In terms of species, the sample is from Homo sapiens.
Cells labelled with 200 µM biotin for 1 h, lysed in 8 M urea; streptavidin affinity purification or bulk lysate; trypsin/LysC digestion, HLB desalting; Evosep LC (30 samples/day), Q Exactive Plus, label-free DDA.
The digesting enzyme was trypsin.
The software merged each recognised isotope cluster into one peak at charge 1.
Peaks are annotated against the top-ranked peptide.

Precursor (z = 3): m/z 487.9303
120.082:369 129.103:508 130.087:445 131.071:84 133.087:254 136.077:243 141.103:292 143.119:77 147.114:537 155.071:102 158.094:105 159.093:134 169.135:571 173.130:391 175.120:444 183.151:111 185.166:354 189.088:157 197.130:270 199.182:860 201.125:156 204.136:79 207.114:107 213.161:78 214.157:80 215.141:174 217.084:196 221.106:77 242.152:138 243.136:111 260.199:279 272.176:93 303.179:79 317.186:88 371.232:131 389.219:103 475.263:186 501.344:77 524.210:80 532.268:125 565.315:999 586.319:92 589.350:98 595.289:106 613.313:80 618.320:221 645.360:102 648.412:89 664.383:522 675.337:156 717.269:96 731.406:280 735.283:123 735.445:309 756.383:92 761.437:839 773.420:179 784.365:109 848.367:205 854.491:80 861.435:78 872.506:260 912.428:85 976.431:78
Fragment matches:
147.114 y1 +K
260.199 y2 +I
501.344 y4 +IQ
648.412 y5 +F
735.445 y6 +S
872.506 y7 +H
129.103 y1-H2O
130.087 y1-NH3
371.232 y3-NH3
854.491 y7-H2O
199.182 a2
389.219 internal FIQ
120.082 imm. F
Putative peptide: LISEM[Oxidation]HSFIQIK
Confidence in the match: confident
Explained intensity: 29% | Bonds covered: 6 of 11 | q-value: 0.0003 | Precursor neutral mass: 1460.769 Da | Order not fixed by the main ion series: L1-M5, I9-Q10